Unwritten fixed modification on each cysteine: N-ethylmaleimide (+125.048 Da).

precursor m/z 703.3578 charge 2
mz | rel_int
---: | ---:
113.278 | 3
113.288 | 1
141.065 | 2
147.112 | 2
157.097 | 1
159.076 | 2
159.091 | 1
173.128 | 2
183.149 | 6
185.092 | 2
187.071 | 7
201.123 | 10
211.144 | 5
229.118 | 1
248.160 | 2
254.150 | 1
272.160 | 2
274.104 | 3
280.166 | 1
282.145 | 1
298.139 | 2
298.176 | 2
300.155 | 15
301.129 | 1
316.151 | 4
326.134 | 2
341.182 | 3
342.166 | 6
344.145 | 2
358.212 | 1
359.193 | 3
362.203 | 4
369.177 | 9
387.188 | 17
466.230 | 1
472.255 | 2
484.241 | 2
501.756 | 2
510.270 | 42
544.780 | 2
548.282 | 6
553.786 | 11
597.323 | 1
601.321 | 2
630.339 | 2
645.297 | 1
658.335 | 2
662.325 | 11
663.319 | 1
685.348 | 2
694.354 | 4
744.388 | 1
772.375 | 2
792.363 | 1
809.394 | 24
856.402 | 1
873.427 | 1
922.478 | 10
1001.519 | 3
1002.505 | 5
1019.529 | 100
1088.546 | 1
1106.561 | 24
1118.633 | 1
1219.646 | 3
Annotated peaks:
mz,ion
147.11,y1
157.10,SP-CO internal
159.08,a2
159.09,W immonium
173.13,LS-CO internal
183.15,PL-CO internal
185.09,SP internal
187.07,b2
201.12,LS internal
211.14,PL internal
229.12,DL internal
248.16,y2
272.16,a3
280.17,LSP-H2O internal
282.15,b3-H2O
298.14,DLS-H2O internal
298.18,LSP internal
300.16,b3
301.13,NW internal
316.15,DLS internal
358.21,PLF internal
359.19,a4
362.20,y3
369.18,b4-H2O
387.19,b4
466.23,b5-H2O
472.26,PLFN internal
484.24,b5
501.76,y8-NH3++
510.27,y8++
544.78,y9-H2O++
548.28,y4
553.79,y9++
597.32,b6
601.32,y10-H2O++
645.30,y5-NH3
658.34,PLFNW internal
662.33,y5
694.35,prec-H2O++
744.39,b7
772.38,PLFNWN internal
792.36,y6-NH3
809.39,y6
922.48,y7
1001.52,y8-H2O
1002.51,y8-NH3
1019.53,y8
1088.55,y9-H2O
1106.56,y9
1219.65,y10
Sequence: ADLSPLFNWNTK (prob. 99%)
PTMs: none
Error: -1.9 ppm
Explained intensity: 92%

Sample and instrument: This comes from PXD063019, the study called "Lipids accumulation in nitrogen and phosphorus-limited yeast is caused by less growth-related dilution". The study's record names Yarrowia lipolytica and Rhodotorula toruloides. Conditions of this sample: strain: IFO0880; material: cells; method: label-free data-dependent acquisition, Orbitrap Fusion Lumos. Digestion of the proteins employed trypsin. These are HCD spectra.